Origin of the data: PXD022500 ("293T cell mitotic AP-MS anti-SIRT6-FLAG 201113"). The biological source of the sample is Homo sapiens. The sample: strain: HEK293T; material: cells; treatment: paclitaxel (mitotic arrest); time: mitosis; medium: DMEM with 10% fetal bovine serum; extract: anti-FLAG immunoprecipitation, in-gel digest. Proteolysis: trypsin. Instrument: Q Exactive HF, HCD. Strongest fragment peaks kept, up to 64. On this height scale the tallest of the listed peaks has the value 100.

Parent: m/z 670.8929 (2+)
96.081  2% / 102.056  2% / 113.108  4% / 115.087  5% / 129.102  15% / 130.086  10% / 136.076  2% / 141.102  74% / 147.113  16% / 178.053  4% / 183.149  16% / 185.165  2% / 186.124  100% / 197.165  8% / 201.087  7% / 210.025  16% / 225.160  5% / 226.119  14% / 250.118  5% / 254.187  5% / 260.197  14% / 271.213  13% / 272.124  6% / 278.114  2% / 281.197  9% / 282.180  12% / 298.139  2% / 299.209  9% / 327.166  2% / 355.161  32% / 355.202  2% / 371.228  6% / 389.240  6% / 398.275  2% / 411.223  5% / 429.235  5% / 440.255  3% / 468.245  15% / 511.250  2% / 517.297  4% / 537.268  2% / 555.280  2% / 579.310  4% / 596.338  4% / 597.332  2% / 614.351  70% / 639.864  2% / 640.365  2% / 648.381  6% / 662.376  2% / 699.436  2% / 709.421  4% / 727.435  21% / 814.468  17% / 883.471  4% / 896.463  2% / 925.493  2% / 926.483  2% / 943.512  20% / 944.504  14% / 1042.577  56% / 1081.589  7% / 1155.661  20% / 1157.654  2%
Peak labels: 147.113 = y(1)+ +K, 260.197 = y(2)+ +I, 389.240 = y(3)+ +E, 517.297 = y(4)+ +Q, 814.468 = y(7)+ +SLP, 943.512 = y(8)+ +E, 1042.577 = y(9)+ +V, 1155.661 = y(10)+ +L, 186.124 = b(1)+ +[+57.0215]-K, 299.209 = b(2)+ +L, 398.275 = b(3)+ +V, 614.351 = b(5)+ +ES, 727.435 = b(6)+ +L, 1081.589 = b(9)+ +PQE, 129.102 = y(1)-H2O+, 130.086 = y(1)-NH3+, 371.228 = y(3)-H2O+, 925.493 = y(8)-H2O+, 926.483 = y(8)-NH3+, 281.197 = b(2)-H2O+, 282.180 = b(2)-NH3+, 596.338 = b(5)-H2O+, 709.421 = b(6)-H2O+, 271.213 = a(2)+, 699.436 = a(6)+, 662.376 = p-NH3++, 226.119 = internal PQ, 355.161 = internal PQE, 429.235 = internal LVES, 468.245 = internal LPQE, 102.056 = immonium E
Interpretation: [+57.0215]-KLVESLPQEIK (75%); alternatively K[+57.0215]LVESLPQEIK (10%)
Organism: Homo sapiens | Precursor neutral mass: 1339.771 Da